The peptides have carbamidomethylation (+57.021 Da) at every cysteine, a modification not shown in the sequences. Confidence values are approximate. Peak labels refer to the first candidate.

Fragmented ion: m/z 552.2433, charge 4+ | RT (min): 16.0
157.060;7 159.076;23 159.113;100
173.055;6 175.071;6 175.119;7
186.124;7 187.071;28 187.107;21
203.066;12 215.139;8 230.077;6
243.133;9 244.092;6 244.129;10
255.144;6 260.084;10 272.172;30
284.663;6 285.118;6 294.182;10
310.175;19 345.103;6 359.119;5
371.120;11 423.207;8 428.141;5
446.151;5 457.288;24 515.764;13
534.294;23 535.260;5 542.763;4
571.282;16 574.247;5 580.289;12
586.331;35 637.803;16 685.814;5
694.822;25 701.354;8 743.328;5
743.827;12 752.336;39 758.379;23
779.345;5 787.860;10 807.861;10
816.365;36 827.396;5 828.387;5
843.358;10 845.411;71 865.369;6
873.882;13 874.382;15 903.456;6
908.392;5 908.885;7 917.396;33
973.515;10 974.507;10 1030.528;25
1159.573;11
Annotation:
ion	m/z
y1	175.119
y2	272.172
y4	457.288
y5	586.331
y6	701.354
y7	758.379
y8	845.411
y8^2	423.207
y9	973.515
y10	1030.528
y10^2	515.764
y11	1159.573
y11^2	580.289
y12^2	637.803
y13^2	694.822
y14^2	752.336
y15^2	787.860
y16^2	816.365
y17^2	873.882
y18^2	917.396
b2	187.107
b3	244.129
y2-NH3	255.144
y5-H2O^2	284.663
y8-H2O	827.396
y8-NH3	828.387
y11-H2O^2	571.282
y13-H2O^2	685.814
y14-H2O^2	743.328
y14-NH3^2	743.827
y15-NH3^2	779.345
y16-NH3^2	807.861
y17-NH3^2	865.369
y18-H2O^2	908.392
y18-NH3^2	908.885
a2	159.113
internal GE-CO	159.076
internal DG	173.055
internal SD-CO	175.071
internal GK	186.124
internal GE	187.071
internal SD	203.066
internal DN	230.077
internal DGA	244.092
internal DND	345.103
internal NDE	359.119
y17^2 M+1	874.382
Matches:
* SVGESDGADNDEGKSGDEGKPR [0.99]
PTMs: none | Formula: C85H136N28O41 | Error: +1.0 ppm | Share of listed intensity explained: 84% | Bonds covered: 19 of 21 | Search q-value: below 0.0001 | Protein match: Methenyltetrahydrofolate synthase domain-containing protein (MEDL_30568, A0A8S3SCC6) | Position in protein: 379-400 | Protein's organism: Mytilus edulis | Neutral mass: 2204.944 Da | Order taken from the database: S1-V2, G19-K20

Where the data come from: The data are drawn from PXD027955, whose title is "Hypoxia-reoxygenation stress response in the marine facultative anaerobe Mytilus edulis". The sample material stems from Mytilus edulis. Conditions of this sample: material: digestive gland mitochondria; extract: phosphoprotein enrichment; treatment: hypoxia-reoxygenation (10 min anoxia, 15 min reoxygenation). The proteins were cleaved with trypsin. The mass spectrometer was Q Exactive.